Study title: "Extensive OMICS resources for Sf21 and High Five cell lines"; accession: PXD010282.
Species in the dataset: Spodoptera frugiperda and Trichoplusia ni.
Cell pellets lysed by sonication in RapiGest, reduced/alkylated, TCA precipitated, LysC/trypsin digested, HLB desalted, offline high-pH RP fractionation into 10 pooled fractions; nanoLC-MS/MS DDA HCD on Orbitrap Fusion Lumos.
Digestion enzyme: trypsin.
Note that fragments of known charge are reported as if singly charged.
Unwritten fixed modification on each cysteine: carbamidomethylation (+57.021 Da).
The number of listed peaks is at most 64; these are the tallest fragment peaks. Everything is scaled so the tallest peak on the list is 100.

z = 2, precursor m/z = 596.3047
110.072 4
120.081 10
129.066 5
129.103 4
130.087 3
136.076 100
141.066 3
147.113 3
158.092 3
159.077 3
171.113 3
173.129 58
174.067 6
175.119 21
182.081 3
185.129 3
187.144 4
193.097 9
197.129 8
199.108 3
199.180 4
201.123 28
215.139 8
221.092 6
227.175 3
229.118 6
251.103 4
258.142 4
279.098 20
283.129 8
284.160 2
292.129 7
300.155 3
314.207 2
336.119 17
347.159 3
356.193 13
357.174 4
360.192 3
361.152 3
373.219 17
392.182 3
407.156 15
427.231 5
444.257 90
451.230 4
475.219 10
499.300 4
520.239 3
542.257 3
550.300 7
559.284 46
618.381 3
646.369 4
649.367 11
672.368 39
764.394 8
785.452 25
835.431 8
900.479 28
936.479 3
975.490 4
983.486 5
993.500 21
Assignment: AGYDLLDAPTR
P(correct): 99%
Mass error: +1.4 ppm
Bond coverage: 8 of 10
Measured neutral mass: 1190.595 Da
Matched peaks: 175.12 (y1+), 373.22 (y3+), 444.26 (y4+), 559.28 (y5+), 672.37 (y6+), 785.45 (y7+), 900.48 (y8+), 129.07 (b2+), 292.13 (b3+), 407.16 (b4+), 520.24 (b5+), 158.09 (y1-NH3+), 356.19 (y3-NH3+), 427.23 (y4-NH3+), 542.26 (y5-NH3+), 171.11 (internal-PT-CO), 193.10 (internal-GY-CO), 199.11 (internal-PT), 199.18 (internal-LL-CO), 201.12 (internal-DL-CO), 221.09 (internal-GY), 227.18 (internal-LL), 229.12 (internal-DL), 251.10 (internal-YD-CO), 279.10 (internal-YD), 300.16 (internal-LDA), 336.12 (internal-GYD), 392.18 (internal-YDL), 136.08 (immonium Y)